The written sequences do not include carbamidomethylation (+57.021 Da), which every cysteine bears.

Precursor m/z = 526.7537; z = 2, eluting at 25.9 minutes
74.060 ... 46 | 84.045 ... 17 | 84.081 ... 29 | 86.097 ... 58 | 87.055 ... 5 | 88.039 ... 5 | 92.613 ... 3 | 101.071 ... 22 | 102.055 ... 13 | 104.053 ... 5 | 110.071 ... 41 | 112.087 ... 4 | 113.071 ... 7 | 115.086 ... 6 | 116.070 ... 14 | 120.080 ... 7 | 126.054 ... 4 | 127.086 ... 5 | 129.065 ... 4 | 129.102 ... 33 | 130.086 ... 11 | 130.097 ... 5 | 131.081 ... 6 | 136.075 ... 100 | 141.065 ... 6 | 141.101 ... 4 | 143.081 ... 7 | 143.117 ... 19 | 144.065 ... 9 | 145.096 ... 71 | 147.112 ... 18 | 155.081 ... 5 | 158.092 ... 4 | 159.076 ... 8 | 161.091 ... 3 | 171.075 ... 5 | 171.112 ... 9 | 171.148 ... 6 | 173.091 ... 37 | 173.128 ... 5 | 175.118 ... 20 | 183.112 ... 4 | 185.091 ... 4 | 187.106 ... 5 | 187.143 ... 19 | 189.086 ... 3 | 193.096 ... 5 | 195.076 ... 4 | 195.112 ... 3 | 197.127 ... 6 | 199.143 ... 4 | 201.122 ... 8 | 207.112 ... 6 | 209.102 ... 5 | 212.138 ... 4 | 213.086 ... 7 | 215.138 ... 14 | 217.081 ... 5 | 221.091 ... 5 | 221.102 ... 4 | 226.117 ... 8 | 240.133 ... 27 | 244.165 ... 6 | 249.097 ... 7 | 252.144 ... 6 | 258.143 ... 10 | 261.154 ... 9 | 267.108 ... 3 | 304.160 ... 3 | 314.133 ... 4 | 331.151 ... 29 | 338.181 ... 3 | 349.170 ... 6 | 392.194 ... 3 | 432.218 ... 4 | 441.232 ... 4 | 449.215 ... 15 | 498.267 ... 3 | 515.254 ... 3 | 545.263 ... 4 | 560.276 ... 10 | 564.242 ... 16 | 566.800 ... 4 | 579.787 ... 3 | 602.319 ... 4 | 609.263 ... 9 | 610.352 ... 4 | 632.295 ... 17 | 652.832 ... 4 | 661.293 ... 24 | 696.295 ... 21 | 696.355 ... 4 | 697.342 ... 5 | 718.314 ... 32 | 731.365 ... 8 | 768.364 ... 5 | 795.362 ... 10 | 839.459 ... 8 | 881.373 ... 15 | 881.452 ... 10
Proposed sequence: GTVVSGTM[Oxidation]ER, very likely
Molecular formula: C41H73N13O17S
Calculated mass: 1051.4968 Da
Protein: Elongation factor Tu (TUFM, A0A671VS84)
Order not fixed by the main ion series: G1-T2, G6-M8
Annotated peaks: immonium T = 74.060, immonium E-H2O = 84.045, immonium E = 102.055, immonium M = 104.053, immonium R-NH3 = 112.087, a2 = 131.081, b2-H2O = 141.065, y1-NH3 = 158.092, b2 = 159.076, y1 = 175.118, b3-H2O = 240.133, b3 = 258.143, y2 = 304.160, y5-CH4SO = 545.263, y5 = 609.263, y6-CH4SO = 632.295, y6 = 696.295, y7-CH4SO = 731.365, y7 = 795.362

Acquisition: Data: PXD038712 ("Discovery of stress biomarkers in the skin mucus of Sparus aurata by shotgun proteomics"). The sample analysed here came from Sparus aurata. Conditions of this sample: material: skin mucus; treatment: hypoxia. Protein cleavage by trypsin. Acquisition instrument: Q Exactive.